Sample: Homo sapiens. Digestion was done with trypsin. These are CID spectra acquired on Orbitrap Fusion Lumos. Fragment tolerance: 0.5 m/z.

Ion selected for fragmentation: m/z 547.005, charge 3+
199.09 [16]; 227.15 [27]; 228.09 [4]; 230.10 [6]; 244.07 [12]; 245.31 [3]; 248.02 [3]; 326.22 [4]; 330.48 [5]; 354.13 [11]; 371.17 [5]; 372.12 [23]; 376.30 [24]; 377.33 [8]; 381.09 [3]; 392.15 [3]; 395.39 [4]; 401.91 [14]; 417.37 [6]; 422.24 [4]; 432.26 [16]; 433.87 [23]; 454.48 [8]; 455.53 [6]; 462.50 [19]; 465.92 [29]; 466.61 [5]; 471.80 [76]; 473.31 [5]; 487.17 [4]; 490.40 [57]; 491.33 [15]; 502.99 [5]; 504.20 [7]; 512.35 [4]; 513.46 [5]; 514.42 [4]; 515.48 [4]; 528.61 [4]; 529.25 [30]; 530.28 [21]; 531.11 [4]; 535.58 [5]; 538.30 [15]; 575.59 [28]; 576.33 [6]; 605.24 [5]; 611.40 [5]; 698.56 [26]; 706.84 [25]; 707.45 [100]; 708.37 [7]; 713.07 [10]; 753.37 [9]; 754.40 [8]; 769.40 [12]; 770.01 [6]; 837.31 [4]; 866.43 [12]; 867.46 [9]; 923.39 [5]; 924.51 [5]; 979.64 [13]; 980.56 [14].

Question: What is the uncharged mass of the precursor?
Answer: Taking the proton mass 1.00728 off the m/z and then multiplying by 3 gives 1637.993 Da.

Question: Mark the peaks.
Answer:
ion	m/z
b2	227.15
y1	376.30
y1 isotope	377.33
y6^2+	401.91
y2-NH3	473.31
y2 or b10^2+	490.40
y3-H2O	529.25
b5	538.30
b12^2+	575.59
y12^2+	706.84
b10	979.64

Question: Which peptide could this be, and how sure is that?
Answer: ILPTLEAVAALGNK(+229.16) - 0.95

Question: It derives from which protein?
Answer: Interleukin enhancer-binding factor 2 (ILF2, Q12905), residues 128 to 141.

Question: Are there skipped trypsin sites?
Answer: None.

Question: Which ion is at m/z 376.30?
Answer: m/z 376.30, ion y1, the last residue (K), charge 1+.

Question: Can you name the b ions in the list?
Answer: b2, b5, b10 and b12.